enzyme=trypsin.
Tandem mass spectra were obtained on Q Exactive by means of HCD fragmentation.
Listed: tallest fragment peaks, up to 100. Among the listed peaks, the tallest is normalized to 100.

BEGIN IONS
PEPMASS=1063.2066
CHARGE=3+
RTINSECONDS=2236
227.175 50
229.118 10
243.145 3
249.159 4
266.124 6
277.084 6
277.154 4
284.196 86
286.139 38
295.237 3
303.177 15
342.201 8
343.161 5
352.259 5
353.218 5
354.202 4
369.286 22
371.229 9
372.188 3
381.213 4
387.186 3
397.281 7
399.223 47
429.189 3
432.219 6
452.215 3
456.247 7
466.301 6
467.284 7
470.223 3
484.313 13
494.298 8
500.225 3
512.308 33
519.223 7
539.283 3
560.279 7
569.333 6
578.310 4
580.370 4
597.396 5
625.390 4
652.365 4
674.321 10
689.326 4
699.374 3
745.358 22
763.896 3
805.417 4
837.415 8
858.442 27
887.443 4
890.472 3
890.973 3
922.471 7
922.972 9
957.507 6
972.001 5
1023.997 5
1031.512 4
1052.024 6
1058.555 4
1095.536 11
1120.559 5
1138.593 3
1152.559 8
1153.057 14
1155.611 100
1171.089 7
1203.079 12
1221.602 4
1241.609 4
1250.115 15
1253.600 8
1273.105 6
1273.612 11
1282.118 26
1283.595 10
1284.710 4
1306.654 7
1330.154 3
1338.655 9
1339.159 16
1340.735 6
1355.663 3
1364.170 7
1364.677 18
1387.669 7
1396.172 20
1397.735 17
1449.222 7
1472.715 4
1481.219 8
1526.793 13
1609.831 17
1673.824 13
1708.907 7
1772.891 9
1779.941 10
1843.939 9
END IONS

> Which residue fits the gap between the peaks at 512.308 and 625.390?
Measured gap 113.082 versus residue mass 113.084: a match to leucine or isoleucine (L/I).

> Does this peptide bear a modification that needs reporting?
The answer is yes: carbamidomethylation on C12 and oxidation on M16.

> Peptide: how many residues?
A total of 31 residues.

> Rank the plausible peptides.
IIGIDLGTTNSC(cam)VAVM(ox)EGGKPTVIANQEGAR
Estimated probability: 99%

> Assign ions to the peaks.
227.175 = b_2, 229.118 = int(ID), 243.145 = int(GGK), 277.084 = int(M(ox)E), 284.196 = b_3, 286.139 = int(GID), 303.177 = y_3, 342.201 = int(IDL), 369.286 = a_4, 372.188 = int(EGGK), 387.186 = int(DLGT), 397.281 = b_4, 399.223 = int(IGID), 432.219 = y_4, 484.313 = a_5, 494.298 = b_5-H2O, 512.308 = b_5, 560.279 = y_5, 578.310 = y_11²⁺, 597.396 = a_6, 625.390 = b_6, 674.321 = y_6, 699.374 = y_14²⁺, 745.358 = y_7, 763.896 = y_15²⁺, 805.417 = y_16-CH4SO²⁺, 837.415 = y_16²⁺, 858.442 = y_8, 890.472 = y_18-CH4SO²⁺, 890.973 = y_18-CH4SO²⁺ isotope, 922.471 = y_18²⁺, 922.972 = y_18²⁺ isotope, 957.507 = y_9, 972.001 = y_19²⁺, 1052.024 = y_20²⁺, 1058.555 = y_10, 1095.536 = y_21²⁺, 1120.559 = y_22-CH4SO²⁺, 1138.593 = y_11-NH3, 1152.559 = y_22²⁺, 1153.057 = y_22²⁺ isotope, 1155.611 = y_11, 1203.079 = y_23²⁺, 1221.602 = y_24-CH4SO²⁺, 1250.115 = y_25-CH4SO²⁺, 1253.600 = y_24²⁺, 1273.105 = y_25-H2O²⁺, 1273.612 = y_25-NH3²⁺, 1282.118 = y_25²⁺, 1306.654 = y_26-CH4SO²⁺, 1330.154 = y_26-NH3²⁺, 1338.655 = y_26²⁺, 1339.159 = y_26²⁺ isotope, 1340.735 = y_13, 1364.170 = y_27-CH4SO²⁺, 1364.677 = y_27-CH4SO²⁺ isotope, 1387.669 = y_27-NH3²⁺, 1396.172 = y_27²⁺, 1397.735 = y_14, 1449.222 = y_29-CH4SO²⁺, 1472.715 = y_29-NH3²⁺, 1481.219 = y_29²⁺, 1526.793 = y_15, 1609.831 = y_16-CH4SO, 1673.824 = y_16, 1772.891 = y_17, 1779.941 = y_18-CH4SO, 1843.939 = y_18

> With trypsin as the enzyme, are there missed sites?
No site was missed.